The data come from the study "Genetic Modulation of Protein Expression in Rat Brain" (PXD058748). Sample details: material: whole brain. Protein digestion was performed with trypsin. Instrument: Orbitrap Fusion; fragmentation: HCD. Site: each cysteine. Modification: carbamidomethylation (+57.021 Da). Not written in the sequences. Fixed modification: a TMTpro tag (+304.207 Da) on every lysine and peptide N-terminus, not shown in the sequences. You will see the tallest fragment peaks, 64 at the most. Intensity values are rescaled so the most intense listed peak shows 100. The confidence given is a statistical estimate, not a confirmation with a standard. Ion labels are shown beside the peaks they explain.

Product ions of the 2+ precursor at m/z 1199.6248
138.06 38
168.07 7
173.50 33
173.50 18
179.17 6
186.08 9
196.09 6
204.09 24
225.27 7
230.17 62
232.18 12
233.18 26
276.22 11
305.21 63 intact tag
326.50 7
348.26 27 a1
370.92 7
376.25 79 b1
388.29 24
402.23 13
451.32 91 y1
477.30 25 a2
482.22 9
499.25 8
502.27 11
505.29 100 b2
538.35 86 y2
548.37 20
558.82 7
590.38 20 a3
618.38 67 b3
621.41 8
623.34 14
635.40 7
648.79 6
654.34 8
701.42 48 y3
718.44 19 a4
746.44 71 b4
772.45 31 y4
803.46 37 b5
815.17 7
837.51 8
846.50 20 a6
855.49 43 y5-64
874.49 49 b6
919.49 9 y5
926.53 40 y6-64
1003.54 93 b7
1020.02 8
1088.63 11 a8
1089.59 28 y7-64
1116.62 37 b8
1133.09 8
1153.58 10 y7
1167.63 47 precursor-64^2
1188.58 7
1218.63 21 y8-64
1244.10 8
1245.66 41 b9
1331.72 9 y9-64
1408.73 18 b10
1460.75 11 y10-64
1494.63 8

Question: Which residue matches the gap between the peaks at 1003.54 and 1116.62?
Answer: Measured gap 113.08 versus residue mass 113.08: a match to leucine or isoleucine (L/I).

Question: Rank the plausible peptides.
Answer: AELQGAEIEYAM(ox)AYSK
Assignment confidence: high, 99%

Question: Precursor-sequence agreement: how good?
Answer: The deviation from the calculated m/z of 1199.6264 is -1.4 ppm.

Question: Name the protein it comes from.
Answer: Myeloid-derived growth factor (Mydgf, A0A8I5ZTQ0), residues 103 to 118.

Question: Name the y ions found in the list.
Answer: y1, y2, y3, y4, y5 and y7.